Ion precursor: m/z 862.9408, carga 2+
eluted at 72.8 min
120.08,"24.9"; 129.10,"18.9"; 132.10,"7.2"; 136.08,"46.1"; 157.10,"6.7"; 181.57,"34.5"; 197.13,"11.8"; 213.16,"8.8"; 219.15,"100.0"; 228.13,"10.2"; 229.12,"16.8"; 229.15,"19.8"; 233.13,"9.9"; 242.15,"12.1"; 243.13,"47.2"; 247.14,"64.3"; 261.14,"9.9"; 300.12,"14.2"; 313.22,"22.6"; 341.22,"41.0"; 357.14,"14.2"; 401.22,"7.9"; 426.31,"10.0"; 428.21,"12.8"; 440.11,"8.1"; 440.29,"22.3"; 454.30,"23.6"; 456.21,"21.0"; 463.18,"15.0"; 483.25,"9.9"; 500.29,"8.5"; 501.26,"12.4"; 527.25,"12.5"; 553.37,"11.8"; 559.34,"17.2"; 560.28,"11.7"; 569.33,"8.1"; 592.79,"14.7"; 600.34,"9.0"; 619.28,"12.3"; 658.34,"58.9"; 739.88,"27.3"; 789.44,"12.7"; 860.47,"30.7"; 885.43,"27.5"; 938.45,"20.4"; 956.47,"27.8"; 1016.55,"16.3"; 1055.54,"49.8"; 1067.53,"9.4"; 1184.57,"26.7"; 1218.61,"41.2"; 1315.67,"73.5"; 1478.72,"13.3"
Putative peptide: VFYPSDGVATEKAVEL [near certain]
Modified residues: none | Molecular formula: C79H121N17O26 | Theoretical neutral mass: 1723.8669 Da | Error: +0.1 ppm | Bond coverage: 9 of 15 | Taxon: Homo sapiens | Stretches of unproven order: V1-F2, S5-D6, G7-V8, T10-E11, K12-V14
Interpreted peaks:
m/z 132.10: y1
m/z 261.14: y2
m/z 559.34: y5
m/z 789.44: y7
m/z 860.47: y8
m/z 1016.55: y10
m/z 1218.61: y12
m/z 1315.67: y13
m/z 658.34: y13^2
m/z 1478.72: y14
m/z 739.88: y14^2
m/z 247.14: b2
m/z 243.13: y2-H2O
m/z 219.15: a2
m/z 129.10: int(GV-CO)
m/z 157.10: int(GV)
m/z 228.13: int(GVA)
m/z 229.12: int(VE)
m/z 300.12: int(PSD)
m/z 357.14: int(PSDG)
m/z 456.21: int(PSDGV)
m/z 463.18: int(YPSD)
m/z 527.25: int(PSDGVA)
m/z 120.08: imm F
m/z 136.08: imm Y

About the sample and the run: The sample material stems from Homo sapiens. Digestion: chymotrypsin. MS/MS on Orbitrap Eclipse, fragmentation by HCD.